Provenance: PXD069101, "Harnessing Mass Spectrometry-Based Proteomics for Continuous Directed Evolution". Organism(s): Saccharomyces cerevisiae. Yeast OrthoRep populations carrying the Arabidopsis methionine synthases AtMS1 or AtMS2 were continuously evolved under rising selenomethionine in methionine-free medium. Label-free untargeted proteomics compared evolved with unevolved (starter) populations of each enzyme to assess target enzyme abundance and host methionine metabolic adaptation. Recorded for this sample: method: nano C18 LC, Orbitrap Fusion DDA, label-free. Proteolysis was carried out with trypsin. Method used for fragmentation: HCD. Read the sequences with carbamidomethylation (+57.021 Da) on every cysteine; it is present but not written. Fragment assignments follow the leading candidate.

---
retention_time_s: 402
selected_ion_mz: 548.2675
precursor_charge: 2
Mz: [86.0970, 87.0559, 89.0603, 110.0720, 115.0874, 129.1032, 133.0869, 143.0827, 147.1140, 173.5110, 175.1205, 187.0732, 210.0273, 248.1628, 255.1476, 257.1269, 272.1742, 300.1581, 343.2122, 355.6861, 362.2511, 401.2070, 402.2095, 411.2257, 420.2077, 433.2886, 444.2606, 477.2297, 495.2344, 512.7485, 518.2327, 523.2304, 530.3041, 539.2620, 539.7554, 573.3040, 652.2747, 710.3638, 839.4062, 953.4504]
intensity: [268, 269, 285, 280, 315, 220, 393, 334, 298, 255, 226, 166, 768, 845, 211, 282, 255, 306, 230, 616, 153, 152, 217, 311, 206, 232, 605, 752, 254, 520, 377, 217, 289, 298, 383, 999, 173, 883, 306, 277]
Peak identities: 573.3040 y(5), 710.3638 y(6), 477.2297 y(8)++, 355.6861 y(6)++, 444.2606 y(4), 512.7485 y(9)++, 539.7554 p-NH3++, 143.0827 b(2), 115.0874 a(2), 839.4062 y(7), 539.2620 p-H2O++, 257.1269 b(3), 110.0720 immonium H, 953.4504 y(8), 87.0559 immonium N, 272.1742 y(2), 495.2344 a(5), 343.2122 y(3), 175.1205 y(1), 523.2304 b(5), 255.1476 y(2)-NH3, 420.2077 y(7)++, 652.2747 b(6)
Possible peptides:
1) AANEHETAPR (99%)
Share of listed intensity explained: 62%
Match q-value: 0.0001
Observed mass: 1094.520 Da
Residues whose order the peaks leave open: none